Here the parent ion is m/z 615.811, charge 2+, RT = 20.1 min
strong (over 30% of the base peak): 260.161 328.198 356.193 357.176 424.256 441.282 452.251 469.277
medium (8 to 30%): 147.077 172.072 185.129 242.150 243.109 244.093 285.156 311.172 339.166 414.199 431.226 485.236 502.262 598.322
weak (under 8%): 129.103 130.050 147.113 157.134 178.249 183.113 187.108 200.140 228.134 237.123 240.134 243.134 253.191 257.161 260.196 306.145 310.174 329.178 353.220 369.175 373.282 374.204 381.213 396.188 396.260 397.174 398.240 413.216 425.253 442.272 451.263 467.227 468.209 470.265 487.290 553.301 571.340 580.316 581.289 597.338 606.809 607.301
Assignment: QVEHYLDQAK
Probability: 0.45
Labelled peaks: y1-H2O+ 129.103; y1+ 147.113; a2+ 200.140; b2+ 228.134; y3-H2O+ 328.198; a3+ 329.178; b3-H2O+ 339.166; b3+ 357.176; parent-H2O++ 606.809; parent-NH3++ 607.301

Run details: Organism: Moorella thermoacetica ATCC 39073. Sample conditions: strain: ATCC 39073. The digesting enzyme was trypsin. Which instrument and fragmentation? Orbitrap Fusion Lumos and HCD.